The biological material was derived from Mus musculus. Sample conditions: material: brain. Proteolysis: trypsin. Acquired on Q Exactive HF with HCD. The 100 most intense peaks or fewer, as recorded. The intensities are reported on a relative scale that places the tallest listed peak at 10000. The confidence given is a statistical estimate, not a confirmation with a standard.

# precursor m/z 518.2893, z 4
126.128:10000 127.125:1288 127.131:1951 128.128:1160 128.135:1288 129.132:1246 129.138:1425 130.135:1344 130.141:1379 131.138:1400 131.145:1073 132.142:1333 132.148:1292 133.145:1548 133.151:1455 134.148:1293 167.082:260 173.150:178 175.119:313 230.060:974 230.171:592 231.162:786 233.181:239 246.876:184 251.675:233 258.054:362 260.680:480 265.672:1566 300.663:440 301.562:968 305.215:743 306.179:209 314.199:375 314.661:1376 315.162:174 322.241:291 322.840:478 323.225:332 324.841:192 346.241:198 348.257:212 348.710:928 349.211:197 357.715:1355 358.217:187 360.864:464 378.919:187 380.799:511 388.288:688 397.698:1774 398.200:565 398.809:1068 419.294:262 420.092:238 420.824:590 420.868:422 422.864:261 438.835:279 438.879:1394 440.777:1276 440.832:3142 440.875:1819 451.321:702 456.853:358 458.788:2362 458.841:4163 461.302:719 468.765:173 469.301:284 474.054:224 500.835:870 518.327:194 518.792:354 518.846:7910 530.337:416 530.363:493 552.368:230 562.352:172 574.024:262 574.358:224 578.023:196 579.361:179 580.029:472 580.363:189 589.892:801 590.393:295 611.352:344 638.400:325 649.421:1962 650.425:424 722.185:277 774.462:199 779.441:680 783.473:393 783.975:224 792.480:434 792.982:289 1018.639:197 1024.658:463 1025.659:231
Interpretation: [+304.2071]-RS[+79.9663]PS[+79.9663]PK[+304.2071]PTK[+304.2071] (confidence 99%)
Chemical formula: C67[13C]21H153N17[15N]6O28P2
Monoisotopic mass: 2069.1257 Da
Matched intensity: 48%
Bond coverage: 6 of 8
Protein match: RNA-binding protein with serine-rich domain 1 (Rnps1, Q99M28)
Species: Mus musculus
Precursor neutral mass: 2069.128 Da
Explained peaks: 126.128 (reporter), 127.125 (reporter), 127.131 (reporter), 128.128 (reporter), 128.135 (reporter), 129.132 (reporter), 129.138 (reporter), 130.135 (reporter), 130.141 (reporter), 131.138 (reporter), 131.145 (reporter), 132.142 (reporter), 132.148 (reporter), 133.145 (reporter), 133.151 (reporter), 134.148 (reporter), 231.162 (b1(2+)), 265.672 (b2-H3PO4(2+)), 305.215 (whole tag), 314.199 (b3-H3PO4(2+)), 314.661 (b2(2+)), 315.162 (b2(2+) iso1), 397.698 (b4-H3PO4(2+)), 398.200 (b4-H3PO4(2+) iso1), 451.321 (y1), 530.337 (b2-H3PO4), 552.368 (y2), 589.892 (y5(2+)), 590.393 (y5(2+) iso1), 649.421 (y3), 650.425 (y3 iso1)